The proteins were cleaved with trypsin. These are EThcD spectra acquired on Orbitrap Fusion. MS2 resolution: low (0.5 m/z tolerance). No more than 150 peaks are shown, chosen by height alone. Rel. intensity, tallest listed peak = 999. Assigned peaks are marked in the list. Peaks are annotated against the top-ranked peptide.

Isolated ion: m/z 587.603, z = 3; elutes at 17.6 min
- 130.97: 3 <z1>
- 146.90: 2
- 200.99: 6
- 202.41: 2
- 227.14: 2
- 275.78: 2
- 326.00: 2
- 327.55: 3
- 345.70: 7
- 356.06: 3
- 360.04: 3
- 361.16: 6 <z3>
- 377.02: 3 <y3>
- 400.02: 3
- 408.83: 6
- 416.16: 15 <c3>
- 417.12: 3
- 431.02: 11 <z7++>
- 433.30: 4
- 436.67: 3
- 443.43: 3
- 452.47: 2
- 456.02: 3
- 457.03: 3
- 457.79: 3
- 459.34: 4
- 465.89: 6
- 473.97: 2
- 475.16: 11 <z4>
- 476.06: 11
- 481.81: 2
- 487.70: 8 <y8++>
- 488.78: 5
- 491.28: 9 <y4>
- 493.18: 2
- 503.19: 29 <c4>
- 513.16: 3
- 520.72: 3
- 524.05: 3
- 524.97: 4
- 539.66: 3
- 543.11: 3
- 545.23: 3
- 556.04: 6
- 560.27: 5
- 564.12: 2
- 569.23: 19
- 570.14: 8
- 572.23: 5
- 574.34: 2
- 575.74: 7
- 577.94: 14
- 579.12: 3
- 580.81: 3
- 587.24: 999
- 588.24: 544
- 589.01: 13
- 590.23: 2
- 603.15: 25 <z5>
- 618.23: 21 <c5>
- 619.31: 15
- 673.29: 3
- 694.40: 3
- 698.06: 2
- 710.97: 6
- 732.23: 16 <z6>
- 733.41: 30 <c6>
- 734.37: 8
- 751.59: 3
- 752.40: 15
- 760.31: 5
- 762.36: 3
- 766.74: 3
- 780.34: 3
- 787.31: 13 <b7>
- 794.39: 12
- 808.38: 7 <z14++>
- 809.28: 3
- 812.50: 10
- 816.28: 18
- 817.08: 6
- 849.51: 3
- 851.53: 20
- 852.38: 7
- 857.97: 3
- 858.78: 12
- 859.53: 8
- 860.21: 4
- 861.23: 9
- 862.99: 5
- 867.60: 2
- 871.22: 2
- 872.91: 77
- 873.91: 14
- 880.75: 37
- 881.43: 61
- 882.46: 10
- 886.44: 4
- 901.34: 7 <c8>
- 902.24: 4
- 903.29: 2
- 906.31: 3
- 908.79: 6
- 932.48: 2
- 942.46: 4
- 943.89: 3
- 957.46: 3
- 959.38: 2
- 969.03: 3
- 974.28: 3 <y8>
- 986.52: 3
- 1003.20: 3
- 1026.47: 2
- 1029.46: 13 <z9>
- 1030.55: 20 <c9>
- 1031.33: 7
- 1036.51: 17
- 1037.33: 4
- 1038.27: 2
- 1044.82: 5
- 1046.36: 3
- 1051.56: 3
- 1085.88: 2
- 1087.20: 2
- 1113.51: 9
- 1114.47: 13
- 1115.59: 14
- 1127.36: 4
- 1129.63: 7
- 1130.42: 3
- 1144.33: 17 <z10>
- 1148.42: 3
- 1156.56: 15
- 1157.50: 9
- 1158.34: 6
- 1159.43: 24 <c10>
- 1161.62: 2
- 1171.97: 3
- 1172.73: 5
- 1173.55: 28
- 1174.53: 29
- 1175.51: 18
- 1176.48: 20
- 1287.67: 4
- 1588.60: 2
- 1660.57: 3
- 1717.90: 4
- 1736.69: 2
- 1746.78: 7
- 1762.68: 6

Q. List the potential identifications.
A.
1. ELRSDDAPEEQNTEK | 0.99

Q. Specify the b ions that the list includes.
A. b7.

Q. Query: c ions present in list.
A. c3, c4, c5, c6, c8, c9 and c10.